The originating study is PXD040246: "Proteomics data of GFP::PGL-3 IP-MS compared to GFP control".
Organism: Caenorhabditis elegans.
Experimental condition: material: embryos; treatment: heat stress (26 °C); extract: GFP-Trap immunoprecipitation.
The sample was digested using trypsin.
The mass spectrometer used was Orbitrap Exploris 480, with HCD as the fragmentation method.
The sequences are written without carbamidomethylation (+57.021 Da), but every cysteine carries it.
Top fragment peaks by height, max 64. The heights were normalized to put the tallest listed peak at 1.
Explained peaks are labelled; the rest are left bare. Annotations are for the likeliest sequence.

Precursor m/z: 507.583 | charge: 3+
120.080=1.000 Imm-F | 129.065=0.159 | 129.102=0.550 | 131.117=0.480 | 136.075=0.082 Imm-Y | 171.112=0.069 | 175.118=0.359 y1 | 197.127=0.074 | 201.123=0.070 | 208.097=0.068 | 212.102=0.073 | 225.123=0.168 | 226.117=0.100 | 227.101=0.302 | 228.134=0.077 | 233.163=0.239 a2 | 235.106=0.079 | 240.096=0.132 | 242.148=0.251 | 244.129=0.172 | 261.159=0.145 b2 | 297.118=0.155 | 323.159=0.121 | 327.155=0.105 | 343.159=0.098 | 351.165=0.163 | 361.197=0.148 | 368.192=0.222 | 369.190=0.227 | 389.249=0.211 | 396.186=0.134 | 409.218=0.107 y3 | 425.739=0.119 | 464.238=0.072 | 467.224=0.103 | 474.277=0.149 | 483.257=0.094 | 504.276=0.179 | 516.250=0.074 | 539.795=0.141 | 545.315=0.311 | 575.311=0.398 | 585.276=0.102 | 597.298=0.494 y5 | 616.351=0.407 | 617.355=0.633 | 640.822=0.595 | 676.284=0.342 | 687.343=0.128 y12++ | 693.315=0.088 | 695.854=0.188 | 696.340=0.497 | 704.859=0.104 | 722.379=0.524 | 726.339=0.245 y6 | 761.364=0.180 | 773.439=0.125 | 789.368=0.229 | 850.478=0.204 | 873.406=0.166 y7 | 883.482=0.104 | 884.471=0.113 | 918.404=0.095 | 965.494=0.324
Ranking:
1. FLASTQFESTYAR 99%
Mods: none
Elemental formula: C69H101N17O22
Protein's organism: Caenorhabditis elegans
Neutral mass: 1519.727 Da